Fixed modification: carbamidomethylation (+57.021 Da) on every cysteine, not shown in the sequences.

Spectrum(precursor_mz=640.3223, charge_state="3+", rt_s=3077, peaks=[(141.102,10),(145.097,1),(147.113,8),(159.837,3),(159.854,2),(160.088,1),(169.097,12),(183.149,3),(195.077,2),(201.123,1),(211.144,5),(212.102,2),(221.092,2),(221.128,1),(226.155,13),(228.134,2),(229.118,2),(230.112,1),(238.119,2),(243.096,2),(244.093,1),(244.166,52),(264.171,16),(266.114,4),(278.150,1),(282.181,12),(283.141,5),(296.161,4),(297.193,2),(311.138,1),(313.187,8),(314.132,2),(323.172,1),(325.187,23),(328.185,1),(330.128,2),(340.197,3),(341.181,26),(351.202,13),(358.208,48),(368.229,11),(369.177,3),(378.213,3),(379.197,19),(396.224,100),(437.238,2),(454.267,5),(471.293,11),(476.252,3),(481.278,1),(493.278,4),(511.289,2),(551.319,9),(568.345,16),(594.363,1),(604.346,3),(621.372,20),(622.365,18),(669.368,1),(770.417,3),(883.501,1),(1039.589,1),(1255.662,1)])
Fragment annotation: a2 at 145.097; y1 at 147.113; y9-18^2+ at 511.289; y6 at 669.368; y7 at 770.417; y8 at 883.501; y9 at 1039.589; y11 at 1255.662
ID: ATDQTFSEK[Formyl]LTNTHLGK - 0.40

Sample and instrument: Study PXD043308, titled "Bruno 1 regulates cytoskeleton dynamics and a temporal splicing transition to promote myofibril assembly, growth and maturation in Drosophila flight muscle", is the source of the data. Species sampled: Drosophila melanogaster. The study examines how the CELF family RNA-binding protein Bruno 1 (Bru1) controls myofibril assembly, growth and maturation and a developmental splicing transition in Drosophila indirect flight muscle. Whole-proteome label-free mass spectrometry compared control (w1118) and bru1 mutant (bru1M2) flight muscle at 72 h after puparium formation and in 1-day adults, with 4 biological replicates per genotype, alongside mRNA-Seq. Sample conditions: material: flight muscle. The peptides result from digestion with trypsin. Instrument: Q Exactive HF (fragmentation by HCD).